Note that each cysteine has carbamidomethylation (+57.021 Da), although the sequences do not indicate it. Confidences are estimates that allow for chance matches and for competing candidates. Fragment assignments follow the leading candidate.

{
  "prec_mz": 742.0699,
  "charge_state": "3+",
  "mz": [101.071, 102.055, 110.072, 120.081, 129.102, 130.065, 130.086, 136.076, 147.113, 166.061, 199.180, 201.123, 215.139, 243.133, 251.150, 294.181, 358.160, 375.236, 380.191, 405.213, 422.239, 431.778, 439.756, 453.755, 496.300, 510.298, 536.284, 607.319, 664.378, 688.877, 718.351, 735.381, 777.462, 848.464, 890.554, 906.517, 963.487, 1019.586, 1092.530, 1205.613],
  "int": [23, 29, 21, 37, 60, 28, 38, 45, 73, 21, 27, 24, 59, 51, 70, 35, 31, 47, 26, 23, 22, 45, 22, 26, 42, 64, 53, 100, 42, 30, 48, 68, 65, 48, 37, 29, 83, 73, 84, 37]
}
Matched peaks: immonium Q = 101.071; immonium E = 102.055; immonium H = 110.072; immonium F = 120.081; y1-H2O = 129.102; y1-NH3 = 130.086; y1 = 147.113; LE-CO internal = 215.139; LE internal = 243.133; b2 = 251.150; y2 = 294.181; IED internal = 358.160; b3 = 380.191; y3-NH3 = 405.213; y3 = 422.239; b9++ = 510.298; y4 = 536.284; y5 = 607.319; b6 = 664.378; b12++ = 688.877; y6-NH3 = 718.351; y6 = 735.381; b7 = 777.462; y7 = 848.464; b8 = 890.554; y8 = 963.487; b9 = 1019.586; y9 = 1092.530; y10 = 1205.613
Call: LHEKGVLLEIEDLQANQFK (99%)
Mods: none | Formula: C100H162N26O31 | Theoretical neutral mass: 2223.1899 Da | Mass error: -0.9 ppm | Share of listed intensity explained: 80% | Cleavages seen: 15 of 18 | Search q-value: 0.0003 | Protein's organism: Mus musculus | Neutral mass: 2223.188 Da

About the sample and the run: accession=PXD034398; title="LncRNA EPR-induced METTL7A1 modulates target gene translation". The material is from Mus musculus. Proteins were digested with trypsin. The instrument used was Q Exactive.